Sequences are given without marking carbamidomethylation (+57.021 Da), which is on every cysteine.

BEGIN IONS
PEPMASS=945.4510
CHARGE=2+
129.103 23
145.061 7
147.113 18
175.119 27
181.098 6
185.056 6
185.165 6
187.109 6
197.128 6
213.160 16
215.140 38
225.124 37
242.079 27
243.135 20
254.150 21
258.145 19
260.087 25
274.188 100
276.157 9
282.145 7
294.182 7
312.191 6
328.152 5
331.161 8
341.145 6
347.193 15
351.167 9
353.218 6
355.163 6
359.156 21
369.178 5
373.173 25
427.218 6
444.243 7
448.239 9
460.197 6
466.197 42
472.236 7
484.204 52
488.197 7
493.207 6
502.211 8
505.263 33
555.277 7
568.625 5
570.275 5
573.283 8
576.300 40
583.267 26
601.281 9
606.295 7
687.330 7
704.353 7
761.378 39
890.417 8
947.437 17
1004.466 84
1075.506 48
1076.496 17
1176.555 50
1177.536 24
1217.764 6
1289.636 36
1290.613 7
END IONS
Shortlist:
1. ELGSDVLTAGGEGQAGTAEK | 0.90
Share of listed intensity explained: 67% | Backbone bonds with an ion: 16 of 19 | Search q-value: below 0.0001 | Protein: Mitochondrial import receptor subunit tom22 (tom22, Q07335) | Taxon: Neurospora crassa | Precursor neutral mass: 1888.887 Da
Matched peaks: 129.103 = y1-H2O, 145.061 = internal GS, 147.113 = y1, 185.165 = internal VL-CO, 213.160 = internal VL, 215.140 = a2, 225.124 = b2-H2O, 242.079 = internal GSD-H2O, 243.135 = b2, 258.145 = y2-H2O, 260.087 = internal GSD, 276.157 = y2, 282.145 = b3-H2O, 347.193 = y3, 359.156 = internal GSDV, 369.178 = b4-H2O, 373.173 = internal LGSD, 448.239 = y4, 484.204 = b5-H2O, 502.211 = b5, 505.263 = y5, 576.300 = y6, 583.267 = b6-H2O, 601.281 = b6, 687.330 = y7-NH3, 704.353 = y7, 761.378 = y8, 890.417 = y9, 947.437 = y10, 1004.466 = y11, 1075.506 = y12, 1176.555 = y13, 1289.636 = y14

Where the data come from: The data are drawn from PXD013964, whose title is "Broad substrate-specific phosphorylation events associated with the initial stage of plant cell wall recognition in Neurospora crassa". The sample was taken from Neurospora crassa. The enzyme used for digestion was trypsin. The peptides were measured on Q Exactive.